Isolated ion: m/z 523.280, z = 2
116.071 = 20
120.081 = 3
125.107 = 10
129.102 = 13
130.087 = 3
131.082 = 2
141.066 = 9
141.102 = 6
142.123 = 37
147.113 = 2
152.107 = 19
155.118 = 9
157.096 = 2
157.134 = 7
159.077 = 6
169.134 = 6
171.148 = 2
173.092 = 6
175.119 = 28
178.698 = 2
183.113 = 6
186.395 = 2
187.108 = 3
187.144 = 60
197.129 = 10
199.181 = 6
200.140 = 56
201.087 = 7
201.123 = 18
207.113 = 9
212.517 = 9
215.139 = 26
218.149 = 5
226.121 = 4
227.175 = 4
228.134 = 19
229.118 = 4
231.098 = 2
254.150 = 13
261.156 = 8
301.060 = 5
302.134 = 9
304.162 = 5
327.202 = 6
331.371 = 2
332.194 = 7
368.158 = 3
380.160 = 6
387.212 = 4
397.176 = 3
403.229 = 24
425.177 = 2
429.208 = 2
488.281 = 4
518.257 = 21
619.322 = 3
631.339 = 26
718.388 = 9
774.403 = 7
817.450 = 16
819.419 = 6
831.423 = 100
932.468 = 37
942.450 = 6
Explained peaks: 175.119 y1 +R | 304.162 y2 +E | 403.229 y3 +V | 518.257 y4 +D | 631.339 y5 +L | 774.403 y6 +E[Methyl] | 831.423 y7 +G | 932.468 y8 +T | 215.139 b2 +LT | 197.129 b2-18 | 254.150 b3-18 | 187.144 a2 | 131.082 int TG-28 | 141.066 int TG-18 | 159.077 int TG | 173.092 int GE[Methyl]-28 | 201.087 int GE[Methyl] | 201.123 int LD-28 | 229.118 int LD | 302.134 int TGE[Methyl]
Likeliest peptide: LTGE[Methyl]LDVER
Assignment confidence: 90%
PTMs: methylation on E4; Chemical formula: C44H76N12O17; Calculated monoisotopic mass: 1044.5451 Da; Taxon: Bacillus subtilis; Neutral mass: 1044.545 Da

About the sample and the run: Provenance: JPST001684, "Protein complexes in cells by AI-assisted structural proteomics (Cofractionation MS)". Source organism: Bacillus subtilis subsp. subtilis str. 168. Experimental condition: strain: 168. The digestion used trypsin. Recorded on Q Exactive.